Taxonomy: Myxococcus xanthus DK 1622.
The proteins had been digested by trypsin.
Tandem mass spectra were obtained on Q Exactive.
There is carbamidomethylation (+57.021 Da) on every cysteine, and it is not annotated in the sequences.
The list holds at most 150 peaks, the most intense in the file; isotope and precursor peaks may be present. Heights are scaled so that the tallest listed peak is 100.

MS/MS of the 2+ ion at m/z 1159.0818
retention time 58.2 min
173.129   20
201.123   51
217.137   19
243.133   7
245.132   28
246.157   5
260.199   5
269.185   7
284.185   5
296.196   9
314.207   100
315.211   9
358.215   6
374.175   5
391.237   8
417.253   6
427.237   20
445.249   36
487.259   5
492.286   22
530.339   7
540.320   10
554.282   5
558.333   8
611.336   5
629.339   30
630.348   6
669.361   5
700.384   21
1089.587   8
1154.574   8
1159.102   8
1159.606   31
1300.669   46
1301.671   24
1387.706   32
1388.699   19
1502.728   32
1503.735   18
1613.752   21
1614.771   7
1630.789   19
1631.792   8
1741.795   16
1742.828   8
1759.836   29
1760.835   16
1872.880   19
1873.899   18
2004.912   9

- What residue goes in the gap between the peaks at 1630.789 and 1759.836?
  Observed 129.047, residue mass 129.043, matched to glutamate (E).

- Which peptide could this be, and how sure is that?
  SLLMLEQDSPNFELAHTMLK
Posterior probability: 99%
Lower-ranked matches: nothing close

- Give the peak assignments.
  - y2, 260.199
- y3, 391.237
- y4, 492.286
- y5, 629.339
- y6, 700.384
- y9, 1089.587
- y11, 1300.669
- y12, 1387.706
- y13, 1502.728
- y14, 1630.789
- y15, 1759.836
- b2, 201.123
- b3, 314.207
- b4, 445.249
- b5, 558.333
- y5-H2O, 611.336
- y14-NH3, 1613.752
- y15-NH3, 1742.828
- b3-H2O, 296.196
- b4-H2O, 427.237
- b5-H2O, 540.320
- b6-H2O, 669.361
- a2, 173.129
- a4, 417.253
- a5, 530.339
- int. LM-CO, 217.137
- int. LE, 243.133
- int. LM, 245.132
- int. LLM, 358.215
- int. MLE, 374.175
- int. LMLE, 487.259
- b3 M+1, 315.211
- y5 M+1, 630.348
- y11 M+1, 1301.671
- y12 M+1, 1388.699
- y13 M+1, 1503.735
- y14 M+1, 1631.792
- y15 M+1, 1760.835

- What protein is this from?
  Tetratricopeptide repeat protein (MXAN_5319, Q1D1K3), residues 525 to 544.

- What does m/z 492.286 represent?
  The m/z 492.286 peak is y4, meaning the last 4 residues (TMLK), charge 1+.

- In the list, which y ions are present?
  y2, y3, y4, y5, y6, y9, y11, y12, y13, y14 and y15.

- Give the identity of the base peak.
  The peak at m/z 314.207 is assigned to b3, which represents the first 3 residues (SLL), charge 1+.